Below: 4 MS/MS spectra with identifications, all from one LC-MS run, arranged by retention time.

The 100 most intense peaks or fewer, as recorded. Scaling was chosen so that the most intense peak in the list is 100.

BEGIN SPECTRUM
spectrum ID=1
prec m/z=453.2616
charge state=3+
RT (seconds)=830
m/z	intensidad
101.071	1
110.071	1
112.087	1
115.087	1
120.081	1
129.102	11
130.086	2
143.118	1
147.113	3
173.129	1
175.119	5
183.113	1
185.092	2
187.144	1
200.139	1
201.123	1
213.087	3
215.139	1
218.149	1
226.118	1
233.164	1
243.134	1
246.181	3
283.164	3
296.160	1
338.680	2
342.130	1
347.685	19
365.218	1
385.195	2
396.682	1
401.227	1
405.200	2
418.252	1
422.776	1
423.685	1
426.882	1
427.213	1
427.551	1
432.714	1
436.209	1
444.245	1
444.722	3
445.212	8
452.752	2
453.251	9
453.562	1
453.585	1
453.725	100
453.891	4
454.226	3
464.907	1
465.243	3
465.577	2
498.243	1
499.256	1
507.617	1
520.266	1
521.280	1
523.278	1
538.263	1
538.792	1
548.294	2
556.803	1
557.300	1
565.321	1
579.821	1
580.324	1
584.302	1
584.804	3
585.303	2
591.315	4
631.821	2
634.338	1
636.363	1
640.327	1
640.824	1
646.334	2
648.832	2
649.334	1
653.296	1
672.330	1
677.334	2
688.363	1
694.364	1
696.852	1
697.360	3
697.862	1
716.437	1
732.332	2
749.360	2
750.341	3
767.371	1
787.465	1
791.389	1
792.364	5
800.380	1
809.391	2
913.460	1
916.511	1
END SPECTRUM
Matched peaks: y1 +K (147.113); y2 +V (246.181); y7 (716.437); y8 +A (787.465); y9 +E (916.511); y10(2+) +E (523.278); y11(2+) +L (579.821); b2 +AK (200.139); b11(2+) (556.803); y1-18 (129.102); y1-17 (130.086); b2-17 (183.113); b11-17(2+) (548.294); b11(2+) M+1 (557.300); y11(2+) M+1 (580.324)
Top candidate: AKLEEAGAKVDVK 90%
Organism: Akkermansia muciniphila

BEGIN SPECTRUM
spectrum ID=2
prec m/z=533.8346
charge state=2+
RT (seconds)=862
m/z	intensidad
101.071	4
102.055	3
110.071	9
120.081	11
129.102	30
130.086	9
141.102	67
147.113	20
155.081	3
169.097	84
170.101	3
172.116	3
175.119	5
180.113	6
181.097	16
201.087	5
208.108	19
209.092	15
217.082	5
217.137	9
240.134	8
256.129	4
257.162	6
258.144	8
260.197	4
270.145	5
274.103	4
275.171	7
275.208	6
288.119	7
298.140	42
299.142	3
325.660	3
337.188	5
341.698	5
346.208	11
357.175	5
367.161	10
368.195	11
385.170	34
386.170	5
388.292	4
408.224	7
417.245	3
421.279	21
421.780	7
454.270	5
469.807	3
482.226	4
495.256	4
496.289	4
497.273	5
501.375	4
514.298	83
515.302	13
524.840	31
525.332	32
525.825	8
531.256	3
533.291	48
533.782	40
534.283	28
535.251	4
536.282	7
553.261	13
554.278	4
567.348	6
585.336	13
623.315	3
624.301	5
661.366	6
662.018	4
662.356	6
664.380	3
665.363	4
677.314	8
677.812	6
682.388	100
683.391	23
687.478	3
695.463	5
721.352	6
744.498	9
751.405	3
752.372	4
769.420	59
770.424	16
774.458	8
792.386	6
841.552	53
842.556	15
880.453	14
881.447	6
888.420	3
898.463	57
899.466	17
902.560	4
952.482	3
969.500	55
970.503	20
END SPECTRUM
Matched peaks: y1 +K (147.113); y2 +K (275.208); y3 +L (388.292); y4 +L (501.375); y6 +SV (687.478); y7 +G (744.498); y8 +P (841.552); y8(2+) (421.279); y9(2+) +P (469.807); y1-18 (129.102); y1-17 (130.086); b2-18 (208.108); b2-17 (209.092); b7-18 (661.366); b7-17 (662.356); b8-18 (774.458); a1 (101.071); int PGSVL (454.270); int PGSVLL (567.348); y8(2+) M+1 (421.780); y8 M+1 (842.556)
Top candidate: QPPGSVLLKK 99%
Organism: Akkermansia muciniphila

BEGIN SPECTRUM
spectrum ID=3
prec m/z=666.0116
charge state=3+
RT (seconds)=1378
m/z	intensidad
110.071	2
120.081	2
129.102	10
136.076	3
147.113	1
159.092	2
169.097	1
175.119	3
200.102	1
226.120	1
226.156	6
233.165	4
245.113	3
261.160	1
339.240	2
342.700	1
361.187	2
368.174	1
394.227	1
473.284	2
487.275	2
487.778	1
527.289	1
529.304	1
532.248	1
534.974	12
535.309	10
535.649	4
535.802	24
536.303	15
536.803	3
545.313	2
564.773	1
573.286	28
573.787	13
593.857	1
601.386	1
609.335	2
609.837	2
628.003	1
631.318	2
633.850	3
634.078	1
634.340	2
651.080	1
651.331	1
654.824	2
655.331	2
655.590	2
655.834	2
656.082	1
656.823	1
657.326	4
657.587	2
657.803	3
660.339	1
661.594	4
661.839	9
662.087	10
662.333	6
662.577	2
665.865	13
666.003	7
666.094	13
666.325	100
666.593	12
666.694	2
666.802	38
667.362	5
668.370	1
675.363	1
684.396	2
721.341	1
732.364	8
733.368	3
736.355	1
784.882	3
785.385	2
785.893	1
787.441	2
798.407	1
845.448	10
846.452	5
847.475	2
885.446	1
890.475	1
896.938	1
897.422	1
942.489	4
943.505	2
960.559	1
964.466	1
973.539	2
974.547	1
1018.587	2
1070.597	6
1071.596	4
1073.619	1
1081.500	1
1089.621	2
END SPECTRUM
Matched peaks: y1 +R (175.119); y5 (473.284); y6 +K (601.386); y8 +GE (787.441); y8(2+) (394.227); y15(3+) (534.974); b9 (1081.500); b9-18(2+) (532.248); precursor-17(3+) (660.339); imm. Y (136.076); y15(3+) M+1 (535.309)
Top candidate: DYDPRSYLAKGEKGVAAR 90%
Organism: Akkermansia muciniphila
Likely also present: LFPKITVNNER, 2+, precursor 665.88. Ions: b2 (261.160); y5 (631.318); y6 (732.364); y7 (845.448); y8 (973.539); y9 (1070.597)

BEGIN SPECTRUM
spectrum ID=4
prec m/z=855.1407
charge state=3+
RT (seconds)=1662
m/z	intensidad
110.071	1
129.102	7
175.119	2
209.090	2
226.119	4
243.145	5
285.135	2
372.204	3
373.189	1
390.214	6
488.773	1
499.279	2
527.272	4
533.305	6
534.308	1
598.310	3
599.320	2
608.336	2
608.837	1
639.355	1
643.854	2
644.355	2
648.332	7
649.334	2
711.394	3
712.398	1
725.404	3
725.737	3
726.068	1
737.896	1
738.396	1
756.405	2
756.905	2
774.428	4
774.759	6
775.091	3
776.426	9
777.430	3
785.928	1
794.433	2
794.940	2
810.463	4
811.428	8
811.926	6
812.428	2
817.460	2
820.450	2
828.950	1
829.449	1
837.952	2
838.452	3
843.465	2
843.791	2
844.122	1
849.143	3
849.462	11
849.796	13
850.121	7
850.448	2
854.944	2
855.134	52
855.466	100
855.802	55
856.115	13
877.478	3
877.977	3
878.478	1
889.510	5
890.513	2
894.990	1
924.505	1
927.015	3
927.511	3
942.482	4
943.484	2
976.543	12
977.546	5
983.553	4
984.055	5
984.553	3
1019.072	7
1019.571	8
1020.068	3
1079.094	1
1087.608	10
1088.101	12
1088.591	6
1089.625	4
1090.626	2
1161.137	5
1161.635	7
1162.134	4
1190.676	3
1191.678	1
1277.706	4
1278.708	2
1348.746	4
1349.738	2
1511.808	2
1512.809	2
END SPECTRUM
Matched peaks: y1 +R (175.119); y5 (533.305); y6 +D (648.332); y7 +K (776.426); y8 +I (889.510); y9 +S (976.543); y9(2+) (488.773); y10 +L (1089.625); y11 +T (1190.676); y12 +S (1277.706); y12(2+) (639.355); y13 +A (1348.746); y14 +Y (1511.808); y14(2+) (756.405); y15(2+) +K (820.450); y16(2+) +N (877.478); y17(2+) +V (927.015); y18(2+) +L (983.553); y19(2+) +A (1019.072); y20(2+) +H (1087.608); y20(3+) (725.404); y21(2+) +F (1161.137); y21(3+) (774.428); b2 +NK (243.145); b3 +F (390.214); b4 +H (527.272); b5 +A (598.310); b6 +L (711.394); b7 +V (810.463); b8 +N (924.505); b10(2+) +KY (608.336); b11(2+) +A (643.854); b13(2+) +ST (737.896); b14(2+) +L (794.433); b15(2+) +S (837.952); y20-17(2+) (1079.094); b2-17 (226.119); b3-18 (372.204); b3-17 (373.189); b14-17(2+) (785.928); b15-18(2+) (828.950); a4 (499.279); precursor-18(3+) (849.143); precursor-17(3+) (849.462); precursor(3+) (855.134); int FH (285.135); imm. H (110.071); y5 M+1 (534.308); b10(2+) M+1 (608.837); b11(2+) M+1 (644.355); y6 M+1 (649.334); b6 M+1 (712.398); y20(3+) M+1 (725.737); y20(3+) M+2 (726.068); b13(2+) M+1 (738.396); y14(2+) M+1 (756.905); y21(3+) M+1 (774.759); y21(3+) M+2 (775.091); y7 M+1 (777.430); b14(2+) M+1 (794.940); b15-18(2+) M+1 (829.449); b15(2+) M+1 (838.452); precursor-17(3+) M+1 (849.796); precursor(3+) M+1 (855.466); precursor(3+) M+2 (855.802); y16(2+) M+1 (877.977); y16(2+) M+2 (878.478); y8 M+1 (890.513); y17(2+) M+1 (927.511); y9 M+1 (977.546); y18(2+) M+1 (984.055); y18(2+) M+2 (984.553); y19(2+) M+1 (1019.571); y19(2+) M+2 (1020.068); y20(2+) M+1 (1088.101); y10 M+1 (1090.626); y21(2+) M+1 (1161.635); y21(2+) M+2 (1162.134); y11 M+1 (1191.678); y12 M+1 (1278.708); y13 M+1 (1349.738); y14 M+1 (1512.809)
Top candidate: NKFHALVNKYASTLSIKDSLSAR 99%
Organism: Akkermansia muciniphila

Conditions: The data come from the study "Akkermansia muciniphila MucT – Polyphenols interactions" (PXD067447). Organism of origin: Akkermansia muciniphila ATCC BAA-835. Conditions of this sample: strain: MucT (ATCC BAA-835); material: cells; medium: basal medium; treatment: vehicle control; time: 21 h. Protease for the digest: trypsin. MS instrument: Orbitrap Exploris 480 | fragmentation: HCD.